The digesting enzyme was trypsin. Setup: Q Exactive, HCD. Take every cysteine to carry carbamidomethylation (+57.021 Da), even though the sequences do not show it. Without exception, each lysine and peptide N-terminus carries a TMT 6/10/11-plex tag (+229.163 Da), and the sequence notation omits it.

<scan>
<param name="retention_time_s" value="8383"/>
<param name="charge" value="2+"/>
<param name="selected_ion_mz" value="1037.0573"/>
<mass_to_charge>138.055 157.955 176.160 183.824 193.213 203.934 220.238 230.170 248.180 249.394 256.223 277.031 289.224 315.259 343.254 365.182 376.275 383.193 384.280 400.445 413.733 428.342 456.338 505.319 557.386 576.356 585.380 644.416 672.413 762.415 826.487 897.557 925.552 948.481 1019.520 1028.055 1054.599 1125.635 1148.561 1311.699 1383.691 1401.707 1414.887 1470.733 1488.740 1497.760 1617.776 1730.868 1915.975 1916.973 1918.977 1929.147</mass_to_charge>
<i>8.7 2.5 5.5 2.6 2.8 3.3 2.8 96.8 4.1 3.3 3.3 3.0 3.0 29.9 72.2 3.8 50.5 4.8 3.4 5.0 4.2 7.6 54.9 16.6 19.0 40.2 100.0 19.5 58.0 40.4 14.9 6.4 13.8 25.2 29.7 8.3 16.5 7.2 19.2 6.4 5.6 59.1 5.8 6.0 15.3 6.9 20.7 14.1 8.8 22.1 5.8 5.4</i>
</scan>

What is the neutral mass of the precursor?
Evaluating 2 × (m/z − 1.00728) gives 2072.100 Da.

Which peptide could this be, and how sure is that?
LLESPGVEAGEGEAEK
Confidence in the match: high

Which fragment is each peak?
intact tag	230.170
a1	315.259
b1	343.254
y1	376.275
internal-PGVE	383.193
a2	428.342
b2	456.338
y2	505.319
a3	557.386
y3	576.356
b3	585.380
a4	644.416
b4	672.413
y5	762.415
b6	826.487
a7	897.557
b7	925.552
y7	948.481
y8	1019.520
parent-H2O++	1028.055
b8	1054.599
b9	1125.635
y9	1148.561
b11	1311.699
y12-H2O	1383.691
y12	1401.707
y13-H2O	1470.733
y13	1488.740
b13	1497.760
y14	1617.776
y15	1730.868

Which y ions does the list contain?
y1, y2, y3, y5, y7, y8, y9, y12, y13, y14 and y15.

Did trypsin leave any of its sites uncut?
There are none.

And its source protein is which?
Phostensin (PPP1R18, Q6NYC8), residues 365 to 380.